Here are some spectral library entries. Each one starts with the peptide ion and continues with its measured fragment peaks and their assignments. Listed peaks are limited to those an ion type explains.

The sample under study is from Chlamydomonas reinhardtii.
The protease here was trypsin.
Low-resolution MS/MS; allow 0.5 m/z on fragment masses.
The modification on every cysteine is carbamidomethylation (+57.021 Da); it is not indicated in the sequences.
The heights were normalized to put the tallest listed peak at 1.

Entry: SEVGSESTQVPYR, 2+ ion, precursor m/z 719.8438
-----
435.28 = 1.000 y3+,
436.26 = 0.146 y3+ isotope,
534.36 = 0.287 y4+,
535.39 = 0.054 y4+ isotope,
571.24 = 0.052 b6-H2O+,
589.23 = 0.064 b6+,
611.96 = 0.387 y11++,
662.47 = 0.089 y5+,
710.98 = 0.116 precursor-H2O++,
763.45 = 0.091 y6+,
850.47 = 0.177 y7+,
851.43 = 0.063 y7+ isotope,
887.44 = 0.089 b9-H2O+,
905.44 = 0.126 b9+,
979.51 = 0.089 y8+,
986.49 = 0.192 b10-H2O+,
1004.55 = 0.534 b10+,
1005.50 = 0.177 b10+ isotope,
1066.58 = 0.055 y9+,
1123.63 = 0.157 y10+,
1124.58 = 0.059 y10+ isotope
-----
Confidence: 99%

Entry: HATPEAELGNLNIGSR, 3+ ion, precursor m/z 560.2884
-----
262.07 = 0.148 y2+,
319.16 = 0.595 y3+,
368.71 = 0.363 b7++,
415.97 = 0.291 y8++,
425.29 = 1.000 b8++,
432.20 = 0.364 y4+,
453.77 = 0.789 b9++,
472.43 = 0.353 y9++,
510.67 = 0.189 b10++,
536.14 = 0.137 b5+,
546.22 = 0.945 y5+,
547.24 = 0.185 y5+ isotope,
567.43 = 0.262 b11++,
607.23 = 0.195 b6+,
615.76 = 0.165 b12-NH3++ or b12-H2O++,
624.36 = 0.362 b12++,
659.32 = 0.234 y6+,
680.74 = 0.703 b13++,
709.27 = 0.241 b14++,
736.28 = 0.933 b7+,
737.25 = 0.435 b7+ isotope,
773.39 = 0.432 y7+,
774.44 = 0.157 y7+ isotope,
830.39 = 0.709 y8+,
831.40 = 0.363 y8+ isotope,
849.39 = 0.136 b8+
-----
Confidence: 99%

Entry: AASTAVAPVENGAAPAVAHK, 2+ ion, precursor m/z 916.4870
-----
384.18 = 0.050 b5-H2O+,
402.23 = 0.031 b5+,
473.29 = 0.036 a6+,
483.26 = 0.082 b6-H2O+,
501.32 = 0.060 b6+,
554.29 = 0.068 b7-H2O+,
572.34 = 0.058 b7+,
622.40 = 0.207 y6+,
630.97 = 0.054 y13++,
666.55 = 0.105 y14++,
693.45 = 0.073 y7+,
716.05 = 0.050 y15++,
821.48 = 0.048 y9+,
845.60 = 0.047 y18++,
935.57 = 0.063 y10+,
1064.60 = 0.074 y11+,
1065.73 = 0.030 y11+ isotope,
1139.58 = 0.031 b13+,
1192.70 = 0.028 b14-H2O+,
1210.66 = 0.064 b14+,
1211.68 = 0.027 b14+ isotope,
1242.71 = 0.052 y13-H2O+,
1243.74 = 0.053 y13-NH3+,
1260.80 = 1.000 y13+,
1261.78 = 0.475 y13+ isotope,
1314.78 = 0.027 y14-NH3+,
1331.83 = 0.392 y14+,
1332.90 = 0.210 y14+ isotope,
1430.91 = 0.078 y15+,
1431.87 = 0.040 y15+ isotope,
1477.84 = 0.033 b17+
-----
Confidence: 99%

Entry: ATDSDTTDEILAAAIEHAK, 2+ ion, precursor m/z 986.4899
-----
668.35 = 0.589 y6+,
739.40 = 0.606 y7+,
740.33 = 0.367 y7+ isotope,
810.40 = 1.000 y8+,
811.44 = 0.492 y8+ isotope,
843.15 = 0.322 y16++,
900.53 = 0.368 y17++,
923.49 = 0.912 y9+,
924.52 = 0.588 y9+ isotope,
977.69 = 0.722 precursor-H2O++,
1036.58 = 0.405 y10+,
1162.56 = 0.380 b11+,
1280.67 = 0.376 y12+,
1281.75 = 0.340 y12+ isotope,
1381.76 = 0.333 y13+
-----
Confidence: 90%